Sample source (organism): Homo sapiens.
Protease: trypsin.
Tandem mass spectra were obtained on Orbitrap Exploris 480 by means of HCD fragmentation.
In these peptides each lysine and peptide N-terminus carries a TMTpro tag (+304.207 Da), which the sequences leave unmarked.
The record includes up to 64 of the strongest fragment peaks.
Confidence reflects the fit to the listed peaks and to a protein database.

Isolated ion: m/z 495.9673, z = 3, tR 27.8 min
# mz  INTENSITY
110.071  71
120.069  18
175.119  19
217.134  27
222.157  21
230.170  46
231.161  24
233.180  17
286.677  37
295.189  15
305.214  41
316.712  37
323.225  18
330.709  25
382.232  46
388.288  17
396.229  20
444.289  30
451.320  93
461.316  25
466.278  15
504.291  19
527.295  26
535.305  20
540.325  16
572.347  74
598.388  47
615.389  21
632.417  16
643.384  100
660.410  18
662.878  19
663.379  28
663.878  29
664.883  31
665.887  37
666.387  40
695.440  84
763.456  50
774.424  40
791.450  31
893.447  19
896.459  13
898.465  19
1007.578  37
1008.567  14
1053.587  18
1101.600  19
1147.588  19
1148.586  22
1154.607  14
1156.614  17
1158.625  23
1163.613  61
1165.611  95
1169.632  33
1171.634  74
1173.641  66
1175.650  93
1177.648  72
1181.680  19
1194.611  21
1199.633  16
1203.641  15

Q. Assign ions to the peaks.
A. 231.161 b1++, 286.677 b2-NH3++, 295.189 b2++, 305.214 tag ion, 330.709 b3++, 396.229 b4++, 451.320 y1, 461.316 b1, 572.347 b2-NH3, 598.388 y2, 632.417 a3, 643.384 b3-NH3, 660.410 b3, 695.440 y3, 763.456 a4, 774.424 b4-NH3, 791.450 b4

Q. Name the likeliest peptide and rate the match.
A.
- RQAMPFK	almost certain

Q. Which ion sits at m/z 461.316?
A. mz=461.316; ion=b1; description=the first residue (R), charge 1+

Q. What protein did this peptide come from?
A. Large ribosomal subunit protein eL14 (RPL14, P50914), residues 47 to 53.

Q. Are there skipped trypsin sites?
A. The sequence shows 1: after R1.